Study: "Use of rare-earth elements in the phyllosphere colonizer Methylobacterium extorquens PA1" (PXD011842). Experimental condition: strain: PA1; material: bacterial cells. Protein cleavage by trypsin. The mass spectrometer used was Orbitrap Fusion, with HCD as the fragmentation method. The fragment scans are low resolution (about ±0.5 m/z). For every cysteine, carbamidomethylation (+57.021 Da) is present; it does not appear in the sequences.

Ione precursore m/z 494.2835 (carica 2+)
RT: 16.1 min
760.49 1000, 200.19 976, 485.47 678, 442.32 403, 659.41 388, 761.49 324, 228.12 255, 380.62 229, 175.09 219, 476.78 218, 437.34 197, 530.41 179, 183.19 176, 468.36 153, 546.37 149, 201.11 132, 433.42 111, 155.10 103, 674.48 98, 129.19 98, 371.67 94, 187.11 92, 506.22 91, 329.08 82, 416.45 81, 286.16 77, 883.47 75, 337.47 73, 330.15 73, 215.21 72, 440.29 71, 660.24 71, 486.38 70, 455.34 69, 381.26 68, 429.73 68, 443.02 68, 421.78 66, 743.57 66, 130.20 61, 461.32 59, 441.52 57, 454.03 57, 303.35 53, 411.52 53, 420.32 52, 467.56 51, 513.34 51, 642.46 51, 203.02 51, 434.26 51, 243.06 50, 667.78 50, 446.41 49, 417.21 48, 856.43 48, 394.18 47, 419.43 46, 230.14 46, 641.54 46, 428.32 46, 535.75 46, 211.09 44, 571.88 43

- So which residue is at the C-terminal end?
  The residue is arginine (R).

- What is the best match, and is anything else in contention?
  NLTENLKR
Reliability: 99%

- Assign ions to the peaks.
  y1 at 175.09 | a2 at 200.19 | b2-NH3 at 211.09 | b2 at 228.12 | y2-NH3 at 286.16 | y2 at 303.35 | b3 at 329.08 | y6++ at 380.62 | y3 at 416.45 | y7++ at 437.34 | b4-H2O at 440.29 | p-H2O++ at 485.47 | y4-NH3 at 513.34 | y4 at 530.41 | y5-H2O at 641.54 | y5-NH3 at 642.46 | y5 at 659.41 | y5 isotope at 660.24 | y6 at 760.49 | y6 isotope at 761.49 | y7-NH3 at 856.43

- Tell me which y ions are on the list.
  y1, y2, y3, y4, y5, y6 and y7.

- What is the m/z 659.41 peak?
  The peak at m/z 659.41 comes from y5, that is, the last 5 residues (ENLKR), charge 1+.

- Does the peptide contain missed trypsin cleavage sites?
  After K7; 1 in total.

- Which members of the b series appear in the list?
  b2 and b3.